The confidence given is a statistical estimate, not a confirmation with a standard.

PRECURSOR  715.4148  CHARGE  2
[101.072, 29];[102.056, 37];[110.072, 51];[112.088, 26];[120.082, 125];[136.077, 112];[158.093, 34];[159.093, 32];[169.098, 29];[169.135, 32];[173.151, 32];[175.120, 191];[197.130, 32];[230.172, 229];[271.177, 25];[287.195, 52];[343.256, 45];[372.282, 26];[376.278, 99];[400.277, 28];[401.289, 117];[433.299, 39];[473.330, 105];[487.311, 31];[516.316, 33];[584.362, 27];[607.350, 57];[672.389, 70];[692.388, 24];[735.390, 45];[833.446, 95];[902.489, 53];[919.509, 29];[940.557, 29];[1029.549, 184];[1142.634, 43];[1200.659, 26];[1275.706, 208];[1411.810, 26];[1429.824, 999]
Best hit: (+229.16)-GISANIEDLLR
Assignment confidence: 99%
Modified residues: a TMT 6/10/11-plex tag on the N-terminus
Elemental formula: C59[13C]4H109N16[15N]O20
Monoisotopic mass: 1428.8139 Da
Share of listed intensity explained: 61%
Protein match: Cytidylate kinase (cmk, Q0KDH7)
Observed mass: 1428.815 Da
Residues whose order the peaks leave open: A4-N5, I6-E7
Matched peaks: 102.06 [Imm-E] | 112.09 [Imm-R-NH3] | 158.09 [y(1)-NH3] | 175.12 [y(1)] | 230.17 [cleaved tag] | 271.18 [y(2)-NH3] | 287.20 [b(1)] | 372.28 [a(2)] | 400.28 [b(2)] | 401.29 [y(3)] | 487.31 [b(3)] | 516.32 [y(4)] | 672.39 [b(5)] | 1029.55 [b(8)] | 1142.63 [b(9)] | 1429.82 [parent]

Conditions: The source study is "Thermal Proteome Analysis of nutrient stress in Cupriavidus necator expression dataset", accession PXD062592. The biological source of the sample is Cupriavidus necator H16. Cells lysed in urea or heated over a 30–100 °C gradient then lysed; tryptic digestion, TMT-10plex labelling for thermal profiling; nano-LC C18, 300 min gradient; Q Exactive positive mode, top-12 DDA HCD; MaxQuant search. Proteins were subjected to digestion with trypsin. Note that the instrument was Q Exactive. The peak lists were processed by MaxQuant, which moves fragments of known charge to their 1+ m/z.